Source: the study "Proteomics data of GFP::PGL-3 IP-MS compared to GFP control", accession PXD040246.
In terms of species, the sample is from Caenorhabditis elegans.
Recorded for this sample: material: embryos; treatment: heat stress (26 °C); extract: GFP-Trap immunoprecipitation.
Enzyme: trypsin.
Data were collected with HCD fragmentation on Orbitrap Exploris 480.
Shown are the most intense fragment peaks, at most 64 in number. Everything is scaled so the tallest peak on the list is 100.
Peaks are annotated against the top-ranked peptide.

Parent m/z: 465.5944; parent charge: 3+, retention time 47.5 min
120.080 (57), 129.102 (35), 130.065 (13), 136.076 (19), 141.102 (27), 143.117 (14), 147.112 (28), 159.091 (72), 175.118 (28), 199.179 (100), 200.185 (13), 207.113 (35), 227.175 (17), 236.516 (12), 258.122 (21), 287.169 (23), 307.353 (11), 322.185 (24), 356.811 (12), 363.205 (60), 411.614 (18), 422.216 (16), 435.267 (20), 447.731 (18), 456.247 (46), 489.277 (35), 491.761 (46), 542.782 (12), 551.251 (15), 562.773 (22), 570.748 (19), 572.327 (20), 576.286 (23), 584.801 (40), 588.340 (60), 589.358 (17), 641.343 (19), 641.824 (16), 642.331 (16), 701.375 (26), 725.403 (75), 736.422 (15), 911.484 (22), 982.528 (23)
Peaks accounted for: 175.118 (y1 +R) | 489.277 (y4 +VNT) | 588.340 (y5 +V) | 725.403 (y6 +H) | 363.205 (y6++) | 911.484 (y7 +W) | 456.247 (y7++) | 982.528 (y8 +A) | 491.761 (y8++) | 584.801 (y9++ +W) | 641.343 (y10++ +L) | 227.175 (b2 +IL) | 447.731 (y7-NH3++) | 576.286 (y9-NH3++) | 199.179 (a2) | 258.122 (internal-WA) | 159.091 (imm. W) | 200.185 (a2 isotope)
Best candidate: ILWAWHVVNTR (0.99)
Calculated monoisotopic mass: 1393.7619 Da
Precursor mass error: -0.4 ppm
Cleavages seen: 8 of 10
Protein: SET domain-containing protein (set-29, Q9BPP1)